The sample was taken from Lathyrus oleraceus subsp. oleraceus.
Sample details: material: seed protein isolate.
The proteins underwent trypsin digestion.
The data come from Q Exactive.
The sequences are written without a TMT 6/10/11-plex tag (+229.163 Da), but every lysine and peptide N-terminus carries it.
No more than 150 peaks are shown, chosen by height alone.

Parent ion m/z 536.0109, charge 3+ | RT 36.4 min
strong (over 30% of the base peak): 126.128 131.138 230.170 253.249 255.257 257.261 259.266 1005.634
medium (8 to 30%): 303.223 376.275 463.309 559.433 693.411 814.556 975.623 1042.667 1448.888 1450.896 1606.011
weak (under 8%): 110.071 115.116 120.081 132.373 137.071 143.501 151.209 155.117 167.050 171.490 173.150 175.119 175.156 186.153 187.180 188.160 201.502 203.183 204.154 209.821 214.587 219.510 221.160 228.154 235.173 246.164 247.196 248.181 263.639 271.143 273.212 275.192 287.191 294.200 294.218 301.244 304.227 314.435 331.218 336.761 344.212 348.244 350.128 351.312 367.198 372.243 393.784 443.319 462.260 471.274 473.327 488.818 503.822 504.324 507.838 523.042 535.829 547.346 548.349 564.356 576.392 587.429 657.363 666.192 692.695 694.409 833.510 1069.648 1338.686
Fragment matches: reporter at 126.128, reporter at 131.138, tag ion at 230.170, b(1)++ at 294.218, y(1) at 376.275, y(2) at 463.309, a(1) at 559.433, y(3) at 564.356, b(1) at 587.429, b(3) at 814.556, b(5) at 1042.667, parent at 1606.011
Candidate peptides:
- KLNVETSK | 90%
Mods: only the fixed ones; Share of listed intensity explained: 29%; Bond coverage: 5 of 7; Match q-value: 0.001; Organism: Pisum sativum